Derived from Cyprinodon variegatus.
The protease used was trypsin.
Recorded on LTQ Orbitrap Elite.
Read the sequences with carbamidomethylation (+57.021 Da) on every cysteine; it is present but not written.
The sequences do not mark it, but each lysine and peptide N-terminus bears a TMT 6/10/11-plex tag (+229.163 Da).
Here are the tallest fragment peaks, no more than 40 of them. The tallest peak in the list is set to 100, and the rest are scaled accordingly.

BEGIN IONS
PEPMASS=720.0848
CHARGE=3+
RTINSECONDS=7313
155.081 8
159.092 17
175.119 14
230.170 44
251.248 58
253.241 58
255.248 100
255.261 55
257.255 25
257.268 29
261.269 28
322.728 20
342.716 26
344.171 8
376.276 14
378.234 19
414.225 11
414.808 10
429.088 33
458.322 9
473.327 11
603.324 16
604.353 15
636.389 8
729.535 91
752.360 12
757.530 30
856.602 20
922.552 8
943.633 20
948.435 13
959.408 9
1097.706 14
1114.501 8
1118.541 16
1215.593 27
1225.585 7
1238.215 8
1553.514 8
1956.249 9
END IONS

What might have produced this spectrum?
1. KGIVSPGLTEDELWR (near certain)

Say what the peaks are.
y1 at 175.119, y4 at 603.324, y7 at 948.435, y9 at 1118.541, y10 at 1215.593, b2++ at 322.728, b3 at 757.530, b4 at 856.602, b5 at 943.633, b7 at 1097.706, y2-NH3 at 344.171, a3 at 729.535, Imm-W at 159.092, tag ion at 230.170

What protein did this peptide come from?
Sidoreflexin (A0A3Q2D955), residues 56 to 70.

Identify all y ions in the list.
y1, y4, y7, y9 and y10.

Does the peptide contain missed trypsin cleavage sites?
1 missed: after K1.